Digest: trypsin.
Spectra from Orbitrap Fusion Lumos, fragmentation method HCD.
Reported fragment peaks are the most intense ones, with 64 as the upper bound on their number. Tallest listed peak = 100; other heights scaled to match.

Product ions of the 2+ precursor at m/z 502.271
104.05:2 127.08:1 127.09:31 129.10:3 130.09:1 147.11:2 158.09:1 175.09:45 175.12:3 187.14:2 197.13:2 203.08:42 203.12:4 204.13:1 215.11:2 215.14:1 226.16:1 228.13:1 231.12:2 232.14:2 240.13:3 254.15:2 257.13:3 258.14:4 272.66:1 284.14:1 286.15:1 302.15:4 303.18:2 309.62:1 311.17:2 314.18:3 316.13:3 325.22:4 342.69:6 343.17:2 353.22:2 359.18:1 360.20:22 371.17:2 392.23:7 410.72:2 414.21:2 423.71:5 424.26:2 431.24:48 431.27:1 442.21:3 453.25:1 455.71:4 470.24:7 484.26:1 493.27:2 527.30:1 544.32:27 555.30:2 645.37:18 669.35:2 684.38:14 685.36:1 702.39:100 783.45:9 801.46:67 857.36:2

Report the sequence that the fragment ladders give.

The precursor at m/z 502.271 with charge 2+ has a neutral mass of 1002.527 Da.

The y series is read from the C-terminus and starts from water plus a proton (19.018):
y1 175.12: +156.10 = R
y2 232.14: +57.02 = G
y3 303.18: +71.04 = A
y4 360.20: +57.02 = G
y5 431.24: +71.04 = A
y6 544.32: +113.08 = L/I
y7 645.37: +101.05 = T
y8 702.39: +57.02 = G
y9 801.46: +99.07 = V
How far from the last y ion to MH+? 202.07 = perhaps A + M, or C + V, or D + S (order unknown)

Reading the b ions from the N-terminus, with a proton (1.007) as the start:
b2 203.08: +202.07 = perhaps A + M, or C + V, or D + S (order unknown)
b3 302.15: +99.07 = V
b4 359.18: +57.03 = G

That gives [202.07]VGTLAGAGR; these steps do not settle the rest. Mass does not tell L from I, so L stands for either.

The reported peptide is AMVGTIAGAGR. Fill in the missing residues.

Gap 202.07 -> AM (202.078)
Total: 1002.528 Da calculated, 1002.527 Da from the precursor.

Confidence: firm
Interpreted peaks:
y8 702.39
y9 801.46
y5 431.24
a2 175.09
b2 203.08
y6 544.32
y4 360.20
y7 645.37
y8-H2O 684.38
y9-H2O 783.45
y9-H2O++ 392.23
y8-H2O++ 342.69
internal-MV-CO 203.12
internal-VGT 258.14
b3 302.15
y7-H2O++ 314.18
b5-H2O 442.21
internal-VGT-H2O 240.13
y1 175.12
y2 232.14
internal-TI-H2O 197.13
y4-NH3 343.17
y5-NH3 414.21
b6-H2O 555.30
y2-NH3 215.11
internal-TI-CO 187.14
y3 303.18
immonium M 104.05
precursor-H2O++ 493.27
internal-MV 231.12
y6++ 272.66
y6-NH3 527.30
y1-NH3 158.09
internal-TI 215.14
y8-NH3 685.36
y3-NH3 286.15
b3-H2O 284.14
b4 359.18